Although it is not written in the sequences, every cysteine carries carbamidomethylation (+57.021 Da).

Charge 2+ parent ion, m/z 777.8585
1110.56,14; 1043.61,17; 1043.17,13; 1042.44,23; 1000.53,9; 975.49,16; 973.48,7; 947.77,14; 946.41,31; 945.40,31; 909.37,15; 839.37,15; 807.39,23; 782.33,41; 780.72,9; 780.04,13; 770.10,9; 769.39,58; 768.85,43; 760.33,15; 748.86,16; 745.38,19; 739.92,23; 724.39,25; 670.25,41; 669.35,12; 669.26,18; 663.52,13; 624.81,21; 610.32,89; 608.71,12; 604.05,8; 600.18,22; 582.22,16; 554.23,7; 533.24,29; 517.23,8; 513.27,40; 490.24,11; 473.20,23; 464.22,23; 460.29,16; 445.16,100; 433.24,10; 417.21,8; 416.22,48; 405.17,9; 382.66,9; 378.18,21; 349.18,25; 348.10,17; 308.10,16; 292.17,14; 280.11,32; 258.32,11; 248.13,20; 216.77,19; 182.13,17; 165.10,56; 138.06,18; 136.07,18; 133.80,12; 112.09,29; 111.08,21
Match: CFHHSIYPPPGDK
Assignment confidence: confident, 99%
Molecular formula: C71H99N19O19S
Calculated monoisotopic mass: 1553.7085 Da
Mass error: -3.9 ppm
Share of listed intensity explained: 44%
Cleavages seen: 8 of 12
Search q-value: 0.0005
Protein match: A-kinase anchoring protein 4 (AKAP4, F6Y5Z4)
Observed mass: 1553.702 Da
Labelled peaks: 445.16 = b3 | 610.32 = y6 | 416.22 = y4 | 768.85 = p-H2O^2+ | 782.33 = b6 | 513.27 = y5 | 280.11 = a2 | 946.41 = b7 isotope | 945.40 = b7 | 349.18 = int(PPPG) | 473.20 = b7^2+ | 1042.44 = b8 | 669.26 = b5 | 136.07 = immonium Y | 582.22 = b4 | 308.10 = b2 | 1110.56 = y10 | 382.66 = b6-H2O^2+ | 554.23 = a4 | 973.48 = y9

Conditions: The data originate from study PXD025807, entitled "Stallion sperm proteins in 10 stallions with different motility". Source species: Equus caballus. The sample: material: spermatozoa; method: reversed-phase UHPLC, positive ESI, Q-TOF, auto MS/MS, label-free. Cleavage enzyme: trypsin. The method of fragmentation was CID.